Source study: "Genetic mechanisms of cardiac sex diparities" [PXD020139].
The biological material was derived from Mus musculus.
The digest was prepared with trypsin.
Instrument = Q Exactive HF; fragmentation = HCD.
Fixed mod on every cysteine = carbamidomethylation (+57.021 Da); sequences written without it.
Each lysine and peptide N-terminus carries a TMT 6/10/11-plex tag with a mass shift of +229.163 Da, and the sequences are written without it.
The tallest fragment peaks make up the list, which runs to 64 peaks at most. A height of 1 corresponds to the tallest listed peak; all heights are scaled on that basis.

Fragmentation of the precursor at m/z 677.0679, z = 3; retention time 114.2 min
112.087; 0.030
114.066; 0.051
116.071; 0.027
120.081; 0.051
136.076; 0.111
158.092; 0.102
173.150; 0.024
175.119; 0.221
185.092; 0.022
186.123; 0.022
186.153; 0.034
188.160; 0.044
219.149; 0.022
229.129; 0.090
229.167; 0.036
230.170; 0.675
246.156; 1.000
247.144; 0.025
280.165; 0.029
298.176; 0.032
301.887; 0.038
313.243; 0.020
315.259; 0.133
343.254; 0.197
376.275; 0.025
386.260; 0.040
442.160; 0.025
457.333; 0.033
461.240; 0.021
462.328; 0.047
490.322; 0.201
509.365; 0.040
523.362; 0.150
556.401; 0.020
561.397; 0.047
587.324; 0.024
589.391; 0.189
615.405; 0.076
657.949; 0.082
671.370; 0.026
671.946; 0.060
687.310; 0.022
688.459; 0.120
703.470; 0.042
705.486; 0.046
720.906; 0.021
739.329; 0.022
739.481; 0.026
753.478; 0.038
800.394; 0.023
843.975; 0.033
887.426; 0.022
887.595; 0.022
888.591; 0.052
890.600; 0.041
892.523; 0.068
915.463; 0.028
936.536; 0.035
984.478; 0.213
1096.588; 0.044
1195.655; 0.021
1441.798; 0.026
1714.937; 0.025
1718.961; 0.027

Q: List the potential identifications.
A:
1. LFVVKPSLYYDAR	high

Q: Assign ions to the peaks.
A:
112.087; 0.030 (Imm-R-NH3)
114.066; 0.051 (?)
116.071; 0.027 (?)
120.081; 0.051 (Imm-F)
136.076; 0.111 (Imm-Y)
158.092; 0.102 (y(1)-NH3)
173.150; 0.024 (?)
175.119; 0.221 (y(1))
185.092; 0.022 (int. PS)
186.123; 0.022 (?)
186.153; 0.034 (?)
188.160; 0.044 (?)
219.149; 0.022 (int. FV-CO)
229.129; 0.090 (y(2)-NH3)
229.167; 0.036 (?)
230.170; 0.675 (cleaved tag)
246.156; 1.000 (y(2))
247.144; 0.025 (int. FV)
280.165; 0.029 (int. PSL-H2O)
298.176; 0.032 (int. PSL)
301.887; 0.038 (?)
313.243; 0.020 (?)
315.259; 0.133 (a(1))
343.254; 0.197 (b(1))
376.275; 0.025 (?)
386.260; 0.040 (?)
442.160; 0.025 (int. YYD)
457.333; 0.033 (int. VK)
461.240; 0.021 (int. PSLY)
462.328; 0.047 (a(2))
490.322; 0.201 (b(2))
509.365; 0.040 (?)
523.362; 0.150 (b(5)++)
556.401; 0.020 (int. VVK)
561.397; 0.047 (a(3))
587.324; 0.024 (?)
589.391; 0.189 (b(3))
615.405; 0.076 (b(7)++)
657.949; 0.082 (?)
671.370; 0.026 (y(9)++)
671.946; 0.060 (b(8)++)
687.310; 0.022 (y(5))
688.459; 0.120 (b(4))
703.470; 0.042 (int. FVVK)
705.486; 0.046 (?)
720.906; 0.021 (y(10)++)
739.329; 0.022 (int. PSLYYD)
739.481; 0.026 (?)
753.478; 0.038 (b(9)++)
800.394; 0.023 (y(6))
843.975; 0.033 (y(12)++)
887.426; 0.022 (y(7))
887.595; 0.022 (?)
888.591; 0.052 (?)
890.600; 0.041 (?)
892.523; 0.068 (b(11)++)
915.463; 0.028 (?)
936.536; 0.035 (?)
984.478; 0.213 (y(8))
1096.588; 0.044 (?)
1195.655; 0.021 (?)
1441.798; 0.026 (?)
1714.937; 0.025 (?)
1718.961; 0.027 (?)

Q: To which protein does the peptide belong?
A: NADH dehydrogenase [ubiquinone] 1 beta subcomplex subunit 5, mitochondrial (Ndufb5, Q9CQH3), residues 54 to 66.

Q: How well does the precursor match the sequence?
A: The error is +0.2 ppm, given a calculated m/z of 677.0677.

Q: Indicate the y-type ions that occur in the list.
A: y1, y2, y5, y6, y7, y8, y9, y10 and y12.